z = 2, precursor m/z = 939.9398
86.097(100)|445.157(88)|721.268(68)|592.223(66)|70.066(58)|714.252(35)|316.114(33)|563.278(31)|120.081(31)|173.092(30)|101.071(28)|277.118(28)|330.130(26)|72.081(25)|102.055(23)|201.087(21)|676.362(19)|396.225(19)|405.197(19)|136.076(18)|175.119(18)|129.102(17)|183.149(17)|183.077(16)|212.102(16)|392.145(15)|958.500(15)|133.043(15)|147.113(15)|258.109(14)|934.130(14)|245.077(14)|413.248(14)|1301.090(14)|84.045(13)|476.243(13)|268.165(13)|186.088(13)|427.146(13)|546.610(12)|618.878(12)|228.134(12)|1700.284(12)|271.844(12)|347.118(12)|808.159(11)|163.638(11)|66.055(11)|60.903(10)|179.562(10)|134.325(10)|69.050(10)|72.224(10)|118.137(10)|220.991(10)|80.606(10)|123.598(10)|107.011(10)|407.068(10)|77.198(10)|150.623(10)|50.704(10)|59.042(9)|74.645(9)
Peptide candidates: {"(+42.01)-SAEDFELSPGQISDSVR": "high"}
Modified residues: acetylation on the N-terminus
Precursor error: +0.4 ppm
Explained intensity: 63%
Bond coverage: 10 of 16
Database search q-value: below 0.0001
Protein: Template-activating factor I (CNAG_01598, J9VTM3)
Location: 2-18
Observed mass: 1877.865 Da
Order not shown by the fragments: S1-A2, L7-S8, P9-Q11, D14-V16
Assignments: 86.10 immonium L/I, 445.16 b4, 721.27 b6, 592.22 b5, 70.07 immonium P, 316.11 AED internal, 563.28 y5, 120.08 immonium F, 173.09 a2, 101.07 immonium Q, 277.12 FE internal, 330.13 b3, 72.08 immonium V, 102.06 a1, 201.09 b2, 676.36 y6, 396.23 PGQI internal, 175.12 y1, 183.08 b2-H2O, 392.15 EDF internal, 958.50 y9, 245.08 ED internal, 84.05 immonium E-H2O, 476.24 y4, 186.09 GQ internal, 427.15 b4-H2O

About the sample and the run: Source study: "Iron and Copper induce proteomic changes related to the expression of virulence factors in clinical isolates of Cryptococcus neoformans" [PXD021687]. The biological source of the sample is Cryptococcus neoformans VNI. Cells were broken by bead beating in lysis buffer and the cytoplasmic extract was cleaned on a concentrator gel. Proteins were reduced, alkylated and digested in-gel with trypsin. Label-free nanoLC-MS/MS was run on an EASY-nLC1000 with a Q Exactive HF. Conditions of this sample: strain: clinical isolate 2807 (VNI); material: cytoplasmic protein extract of yeast cells; medium: minimal medium. The enzyme used for digestion was trypsin. Instrument = Q Exactive HF.